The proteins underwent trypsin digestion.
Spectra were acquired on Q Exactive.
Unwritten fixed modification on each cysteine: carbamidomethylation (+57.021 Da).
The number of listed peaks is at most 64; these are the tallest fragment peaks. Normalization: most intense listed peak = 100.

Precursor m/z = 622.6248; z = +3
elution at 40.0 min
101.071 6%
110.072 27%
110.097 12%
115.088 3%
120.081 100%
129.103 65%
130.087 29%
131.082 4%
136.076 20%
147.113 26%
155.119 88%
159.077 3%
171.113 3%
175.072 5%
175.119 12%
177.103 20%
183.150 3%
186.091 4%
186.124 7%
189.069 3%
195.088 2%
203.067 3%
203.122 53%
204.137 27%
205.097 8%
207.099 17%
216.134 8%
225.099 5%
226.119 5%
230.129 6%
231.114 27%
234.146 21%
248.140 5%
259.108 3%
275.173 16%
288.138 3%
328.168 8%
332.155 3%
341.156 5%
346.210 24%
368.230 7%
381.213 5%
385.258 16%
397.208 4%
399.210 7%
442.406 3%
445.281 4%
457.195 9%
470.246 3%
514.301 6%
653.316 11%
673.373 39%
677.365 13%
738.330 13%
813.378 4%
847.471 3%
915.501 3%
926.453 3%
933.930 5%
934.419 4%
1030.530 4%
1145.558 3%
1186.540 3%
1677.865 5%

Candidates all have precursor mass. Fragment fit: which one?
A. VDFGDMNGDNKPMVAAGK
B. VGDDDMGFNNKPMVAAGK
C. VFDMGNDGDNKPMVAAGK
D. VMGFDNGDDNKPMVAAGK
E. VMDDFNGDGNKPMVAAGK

Option D, VMGFDNGDDNKPMVAAGK.

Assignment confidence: very high
What each peak is: F immonium (120.08), y1-H2O (129.10), y1-NH3 (130.09), y1 (147.11), internal-VA (171.11), internal-GF-CO (177.10), y2-H2O (186.12), internal-MG (189.07), a2 (203.12), y2 (204.14), internal-GF (205.10), b2 (231.11), y3 (275.17), b3 (288.14), internal-PMV (328.17), y4 (346.21), internal-PMVA (399.21), y5 (445.28), internal-PMVAA (470.25), y7 (673.37), y9 (915.50), y10 (1030.53), y11 (1145.56)